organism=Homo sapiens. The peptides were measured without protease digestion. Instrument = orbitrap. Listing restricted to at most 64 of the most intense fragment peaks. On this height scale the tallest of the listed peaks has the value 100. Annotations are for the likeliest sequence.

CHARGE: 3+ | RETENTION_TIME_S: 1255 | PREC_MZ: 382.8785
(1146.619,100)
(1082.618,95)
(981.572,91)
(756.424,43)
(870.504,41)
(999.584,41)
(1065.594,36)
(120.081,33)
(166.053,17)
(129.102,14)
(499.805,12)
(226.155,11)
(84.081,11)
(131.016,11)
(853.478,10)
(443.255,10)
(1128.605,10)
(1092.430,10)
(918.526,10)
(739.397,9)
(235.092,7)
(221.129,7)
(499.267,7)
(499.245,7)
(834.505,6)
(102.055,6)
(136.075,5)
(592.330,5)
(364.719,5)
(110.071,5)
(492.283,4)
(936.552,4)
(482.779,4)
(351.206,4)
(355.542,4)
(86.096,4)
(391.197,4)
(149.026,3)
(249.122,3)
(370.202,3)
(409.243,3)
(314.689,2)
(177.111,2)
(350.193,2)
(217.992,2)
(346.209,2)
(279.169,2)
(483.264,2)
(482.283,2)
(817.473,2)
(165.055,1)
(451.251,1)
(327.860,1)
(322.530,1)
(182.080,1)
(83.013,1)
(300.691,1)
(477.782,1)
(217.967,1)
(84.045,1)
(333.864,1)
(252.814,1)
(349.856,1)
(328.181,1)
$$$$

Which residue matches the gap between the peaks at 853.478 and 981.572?
It works out to 128.094, which fits lysine (K) (residue mass 128.095).

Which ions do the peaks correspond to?
84.045 [Imm-Q-NH3] | 84.081 [Imm-K-NH3] | 102.055 [y1-CH4SO+] | 120.081 [Imm-F] | 166.053 [y1+] | 279.169 [b4++] | 314.689 [b5++] | 370.202 [b6-NH3++] | 391.197 [y3+] | 482.283 [b8-H2O++] | 482.779 [b8-NH3++] | 739.397 [b6-NH3+] | 756.424 [b6+] | 853.478 [b7+] | 981.572 [b8+] | 1146.619 [precursor+]

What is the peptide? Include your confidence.
FPRRAQPKM(+15.99)
Certainty: 0.95

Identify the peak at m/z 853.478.
m/z: 853.478 | Ion: b7+ | Description: the first 7 residues (FPRRAQP), charge 1+

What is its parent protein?
RNA-binding protein Musashi homolog 1 (MSI1, O43347), residues 96 to 104; it is shared, with other genes numbering 1.

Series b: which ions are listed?
b4, b5, b6, b7 and b8.